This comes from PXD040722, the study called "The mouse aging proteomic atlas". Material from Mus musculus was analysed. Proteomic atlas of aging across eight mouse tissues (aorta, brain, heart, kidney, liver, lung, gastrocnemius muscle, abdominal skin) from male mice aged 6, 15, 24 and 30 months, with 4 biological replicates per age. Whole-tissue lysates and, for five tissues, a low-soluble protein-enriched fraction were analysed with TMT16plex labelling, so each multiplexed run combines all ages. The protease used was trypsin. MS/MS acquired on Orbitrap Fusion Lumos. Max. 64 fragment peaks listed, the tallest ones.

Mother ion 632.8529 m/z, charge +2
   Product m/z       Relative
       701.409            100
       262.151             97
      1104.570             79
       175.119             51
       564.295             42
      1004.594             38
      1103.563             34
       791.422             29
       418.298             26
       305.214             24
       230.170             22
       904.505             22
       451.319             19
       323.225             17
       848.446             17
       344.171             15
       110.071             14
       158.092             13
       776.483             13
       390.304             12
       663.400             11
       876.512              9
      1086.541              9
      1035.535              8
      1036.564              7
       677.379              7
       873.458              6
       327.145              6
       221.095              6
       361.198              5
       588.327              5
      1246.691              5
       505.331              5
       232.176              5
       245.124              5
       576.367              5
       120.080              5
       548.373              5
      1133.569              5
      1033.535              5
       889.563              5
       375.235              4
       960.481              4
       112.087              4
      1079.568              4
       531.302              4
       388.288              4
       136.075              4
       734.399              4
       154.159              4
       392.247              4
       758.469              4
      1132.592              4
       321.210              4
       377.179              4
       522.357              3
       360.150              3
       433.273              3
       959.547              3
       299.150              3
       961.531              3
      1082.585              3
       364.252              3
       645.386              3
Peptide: [TMTpro]-SGDIGGLWR [almost certain, 99%]
Elemental formula: C50[13C]7H90N14[15N]2O16
Calculated mass: 1263.6896 Da
Error: +1.3 ppm
Matched intensity: 39%
Bonds covered: 7 of 8
Protein's organism: Mus musculus
Observed mass: 1263.691 Da
Residues whose order the peaks leave open: G2-D3
Identified fragments: 112.09 [imm. R-NH3]; 158.09 [y1-NH3+]; 175.12 [y1+]; 305.21 [intact tag]; 344.17 [y2-NH3+]; 361.20 [y2+]; 364.25 [a1+]; 392.25 [b1+]; 531.30 [y4+]; 564.30 [b3+]; 588.33 [y5+]; 677.38 [b4+]; 701.41 [y6+]; 734.40 [b5+]; 791.42 [b6+]; 873.46 [y8+]; 876.51 [a7+]; 904.51 [b7+]